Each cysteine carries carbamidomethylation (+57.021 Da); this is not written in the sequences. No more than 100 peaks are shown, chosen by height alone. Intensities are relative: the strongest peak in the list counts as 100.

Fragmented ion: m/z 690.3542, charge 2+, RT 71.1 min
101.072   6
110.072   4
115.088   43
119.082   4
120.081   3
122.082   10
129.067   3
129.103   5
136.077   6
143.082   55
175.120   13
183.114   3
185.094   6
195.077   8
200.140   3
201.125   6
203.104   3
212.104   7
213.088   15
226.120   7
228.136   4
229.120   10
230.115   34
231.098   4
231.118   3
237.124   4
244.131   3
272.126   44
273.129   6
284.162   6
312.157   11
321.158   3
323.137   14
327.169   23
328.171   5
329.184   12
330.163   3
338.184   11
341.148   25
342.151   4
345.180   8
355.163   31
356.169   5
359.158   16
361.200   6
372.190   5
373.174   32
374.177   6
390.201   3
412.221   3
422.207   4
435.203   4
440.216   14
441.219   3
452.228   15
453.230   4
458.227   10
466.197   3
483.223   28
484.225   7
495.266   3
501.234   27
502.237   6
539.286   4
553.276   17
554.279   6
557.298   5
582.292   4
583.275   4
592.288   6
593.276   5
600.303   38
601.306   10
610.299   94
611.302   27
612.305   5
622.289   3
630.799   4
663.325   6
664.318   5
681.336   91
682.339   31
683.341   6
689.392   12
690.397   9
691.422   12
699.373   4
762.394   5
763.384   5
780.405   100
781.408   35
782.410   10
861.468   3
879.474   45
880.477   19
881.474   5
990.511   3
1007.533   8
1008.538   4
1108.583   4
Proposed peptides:
* [+43.0058]-VETQVVAGTNYR, 90%
Intensity explained: 83% | Backbone bonds with an ion: 11 of 11 | Residues the ladder does not order: none
Peaks accounted for: 780.405 -> y7 | 610.299 -> y5 | 681.336 -> y6 | 143.082 -> b1 | 879.474 -> y8 | 272.126 -> b2 | 115.088 -> a1 | 600.303 -> b5 | 781.408 -> y7 iso1 | 230.115 -> int(TQ) | 373.174 -> b3 | 682.339 -> y6 iso1 | 355.163 -> b3-H2O | 483.223 -> b4-H2O | 611.302 -> y5 iso1 | 501.234 -> b4 | 341.148 -> int(ETQ-H2O) | 880.477 -> y8 iso1 | 553.276 -> y4 | 359.158 -> int(ETQ) | 213.088 -> int(ET-H2O) | 452.228 -> y3 | 175.120 -> y1 | 329.184 -> int(TQV) | 338.184 -> y2 | 601.306 -> b5 iso1 | 458.227 -> int(ETQV) | 782.410 -> y7 iso2 | 345.180 -> a3 | 1007.533 -> y9 | 212.104 -> int(TQ-H2O) | 484.225 -> b4-H2O iso1 | 683.341 -> y6 iso2 | 592.288 -> y5-H2O | 502.237 -> b4 iso1 | 273.129 -> b2 iso1 | 663.325 -> y6-H2O | 374.177 -> b3 iso1 | 101.072 -> imm. Q | 136.077 -> imm. Y | 554.279 -> y4 iso1 | 762.394 -> y7-H2O | 612.305 -> y5 iso2 | 356.169 -> b3-H2O iso1 | 593.276 -> y5-NH3 | 763.384 -> y7-NH3 | 881.474 -> y8 iso2 | 582.292 -> b5-H2O | 1008.538 -> y9 iso1 | 699.373 -> b6 | 583.275 -> b5-NH3 | 435.203 -> y3-NH3 | 342.151 -> int(ETQ-H2O) iso1 | 228.136 -> int(QV) | 453.230 -> y3 iso1 | 231.098 -> int(ET) | 1108.583 -> y10 | 244.131 -> a2 | 861.468 -> y8-H2O | 200.140 -> int(QV-CO) | 203.104 -> int(ET-CO) | 321.158 -> y2-NH3 | 495.266 -> y9-H2O²⁺ | 129.067 -> int(AG) | 231.118 -> int(TQ) iso1 | 990.511 -> y9-NH3

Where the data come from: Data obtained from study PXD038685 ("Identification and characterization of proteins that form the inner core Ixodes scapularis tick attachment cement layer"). The study covers Ixodes scapularis and Oryctolagus cuniculus. Sample conditions: extract: urea protein extract, trypsin digest. Cleavage enzyme: trypsin. Run on Q Exactive HF.